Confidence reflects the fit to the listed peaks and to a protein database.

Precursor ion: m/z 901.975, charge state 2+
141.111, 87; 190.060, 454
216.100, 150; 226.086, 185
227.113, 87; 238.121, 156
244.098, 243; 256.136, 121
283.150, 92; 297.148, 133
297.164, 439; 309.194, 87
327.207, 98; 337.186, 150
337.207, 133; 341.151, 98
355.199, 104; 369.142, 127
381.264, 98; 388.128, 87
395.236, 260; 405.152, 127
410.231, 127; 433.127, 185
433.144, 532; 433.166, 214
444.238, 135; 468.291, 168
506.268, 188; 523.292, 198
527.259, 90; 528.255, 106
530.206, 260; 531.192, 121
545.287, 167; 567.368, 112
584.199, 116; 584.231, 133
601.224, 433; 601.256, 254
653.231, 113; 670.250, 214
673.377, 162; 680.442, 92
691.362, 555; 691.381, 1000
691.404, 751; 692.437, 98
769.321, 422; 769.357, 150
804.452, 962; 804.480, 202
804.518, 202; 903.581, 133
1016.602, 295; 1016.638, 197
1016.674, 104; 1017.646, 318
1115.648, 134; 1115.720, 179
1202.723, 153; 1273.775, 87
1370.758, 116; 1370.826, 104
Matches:
1. (ac)-M(ox)ENPASVLVLPAQFTK (prob. 99%)
PTMs: acetylation on the N-terminus and oxidation on M1; Bond coverage: 10 of 15; Measured neutral mass: 1801.935 Da
Assigned peaks: 190.060 b1, 216.100 internal EN-CO, 226.086 internal EN-H2O, 238.121 internal PAS-H2O, 244.098 internal EN, 256.136 internal PAS, 297.164 internal PAQ, 341.151 internal ENP, 355.199 internal PASV, 369.142 b3-CH4SO, 395.236 y3, 405.152 a3, 433.144 b3, 468.291 internal PASVL, 506.268 y4-NH3, 523.292 y4, 530.206 b4, 584.199 b5-NH3, 601.224 b5, 670.250 b6-H2O, 673.377 y6-H2O, 691.381 y6, 769.321 b7-H2O, 804.452 y7, 1016.602 y9, 1115.648 y10, 1202.723 y11, 1273.775 y12, 1370.826 y13

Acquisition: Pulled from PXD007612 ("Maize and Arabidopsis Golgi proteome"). Species in the dataset: Arabidopsis thaliana and Zea mays. Protease: trypsin. Instrument: TripleTOF 5600.